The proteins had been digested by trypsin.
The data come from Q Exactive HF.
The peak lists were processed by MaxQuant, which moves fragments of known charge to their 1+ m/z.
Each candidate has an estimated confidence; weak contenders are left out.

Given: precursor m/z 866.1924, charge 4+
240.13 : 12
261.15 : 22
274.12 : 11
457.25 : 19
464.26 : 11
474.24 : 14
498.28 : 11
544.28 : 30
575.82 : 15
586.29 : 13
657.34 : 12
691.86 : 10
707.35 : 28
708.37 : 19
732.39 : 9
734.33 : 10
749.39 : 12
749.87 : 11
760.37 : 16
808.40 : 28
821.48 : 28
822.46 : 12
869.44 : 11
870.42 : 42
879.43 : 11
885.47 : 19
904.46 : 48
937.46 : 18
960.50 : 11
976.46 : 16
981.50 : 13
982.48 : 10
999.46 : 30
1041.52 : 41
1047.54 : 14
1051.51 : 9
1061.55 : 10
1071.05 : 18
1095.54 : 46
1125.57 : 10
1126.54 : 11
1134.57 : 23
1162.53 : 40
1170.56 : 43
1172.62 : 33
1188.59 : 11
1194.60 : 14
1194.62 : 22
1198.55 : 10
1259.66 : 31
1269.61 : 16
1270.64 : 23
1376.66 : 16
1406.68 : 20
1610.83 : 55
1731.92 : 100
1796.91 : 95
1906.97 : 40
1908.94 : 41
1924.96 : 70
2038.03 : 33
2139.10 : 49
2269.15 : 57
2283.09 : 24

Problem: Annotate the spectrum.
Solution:
ion	m/z
y4	498.28
y8	904.46
y9	1041.52
y10	1170.56
y11	1269.61
y12++	691.86
y13++	749.39
y14	1610.83
y15	1796.91
y16	1924.96
y17	2038.03
y18	2139.10
y19++	1134.57
b4	464.26
b6	708.37
b7	821.48
b8	981.50
b9	1095.54
b10	1194.60
y16-H2O	1906.97
y18-NH3++	1061.55
y19-H2O++	1125.57
b5-NH3	544.28
b12-H2O	1406.68
b21-H2O++	1270.64
internal-LC[Carbamidomethyl]	274.12

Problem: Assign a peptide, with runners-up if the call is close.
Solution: IVHNPFLC[Carbamidomethyl]NVETIQWLDIVEHGSYVHVSR (0.99)

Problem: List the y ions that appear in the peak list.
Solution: y4, y8, y9, y10, y11, y12, y13, y14, y15, y16, y17, y18 and y19.

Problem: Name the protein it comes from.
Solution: Epidermal growth factor receptor-like isoform X1 (LOC571431, A0AC58IS73), residues 157 to 185.

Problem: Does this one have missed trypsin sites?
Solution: No, none.

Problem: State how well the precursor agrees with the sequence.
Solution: The error is +1.6 ppm, given a calculated m/z of 866.1910.